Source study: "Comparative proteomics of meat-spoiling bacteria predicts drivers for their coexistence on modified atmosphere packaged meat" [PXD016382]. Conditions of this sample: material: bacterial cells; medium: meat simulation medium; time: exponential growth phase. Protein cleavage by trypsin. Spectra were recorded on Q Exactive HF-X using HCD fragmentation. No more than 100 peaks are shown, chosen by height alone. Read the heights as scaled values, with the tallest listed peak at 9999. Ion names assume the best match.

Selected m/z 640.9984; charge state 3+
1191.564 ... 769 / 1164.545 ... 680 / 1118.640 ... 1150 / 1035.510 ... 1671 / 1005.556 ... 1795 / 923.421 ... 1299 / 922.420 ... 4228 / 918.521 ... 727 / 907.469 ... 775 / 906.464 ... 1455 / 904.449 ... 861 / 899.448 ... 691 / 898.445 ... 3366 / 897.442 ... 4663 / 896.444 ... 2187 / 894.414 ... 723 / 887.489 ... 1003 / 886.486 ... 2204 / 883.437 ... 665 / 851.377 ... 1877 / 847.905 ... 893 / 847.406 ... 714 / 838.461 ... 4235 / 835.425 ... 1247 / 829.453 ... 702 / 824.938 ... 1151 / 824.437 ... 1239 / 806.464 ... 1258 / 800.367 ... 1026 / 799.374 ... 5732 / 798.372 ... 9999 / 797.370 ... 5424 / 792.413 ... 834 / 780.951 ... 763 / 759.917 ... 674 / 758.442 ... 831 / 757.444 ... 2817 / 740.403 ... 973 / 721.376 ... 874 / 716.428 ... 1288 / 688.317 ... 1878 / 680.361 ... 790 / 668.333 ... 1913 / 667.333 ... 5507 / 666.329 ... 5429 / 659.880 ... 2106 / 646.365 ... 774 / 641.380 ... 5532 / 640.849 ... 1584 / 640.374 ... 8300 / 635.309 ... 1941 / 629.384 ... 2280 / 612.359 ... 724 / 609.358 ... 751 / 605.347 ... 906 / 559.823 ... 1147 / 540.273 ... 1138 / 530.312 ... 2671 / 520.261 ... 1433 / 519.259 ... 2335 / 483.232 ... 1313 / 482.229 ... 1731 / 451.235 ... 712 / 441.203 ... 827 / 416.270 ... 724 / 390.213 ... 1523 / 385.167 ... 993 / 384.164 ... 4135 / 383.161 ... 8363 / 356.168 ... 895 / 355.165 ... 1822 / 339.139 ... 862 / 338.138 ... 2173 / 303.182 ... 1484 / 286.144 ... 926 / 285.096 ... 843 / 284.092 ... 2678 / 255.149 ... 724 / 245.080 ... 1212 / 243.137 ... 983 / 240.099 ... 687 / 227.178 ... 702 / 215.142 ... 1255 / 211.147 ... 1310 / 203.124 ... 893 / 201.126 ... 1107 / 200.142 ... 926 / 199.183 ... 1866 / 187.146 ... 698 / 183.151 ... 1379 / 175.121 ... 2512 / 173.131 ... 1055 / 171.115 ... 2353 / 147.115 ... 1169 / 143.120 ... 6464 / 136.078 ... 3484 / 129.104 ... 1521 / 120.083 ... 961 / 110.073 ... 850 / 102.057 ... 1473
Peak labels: {"175.121": "y(1)", "303.182": "y(2)", "416.270": "y(3)", "530.312": "y(4)", "629.384": "y(5)", "757.444": "y(6)", "886.486": "y(7)", "688.317": "b(5)", "851.377": "b(6)", "922.420": "b(7)", "1035.510": "b(8)", "1164.545": "b(9)", "612.359": "y(5)-NH3", "102.057": "immonium E", "136.078": "immonium Y", "758.442": "y(6) isotope", "887.489": "y(7) isotope", "923.421": "b(7) isotope"}
Peptide: RLC(+57.02)EEYALEQVNIQR (prob. 99%)
Theoretical neutral mass: 1919.9523 Da; Mass error: +10.9 ppm; Backbone bonds with an ion: 10 of 14; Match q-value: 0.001; Taxon: Carnobacterium maltaromaticum; Precursor neutral mass: 1919.973 Da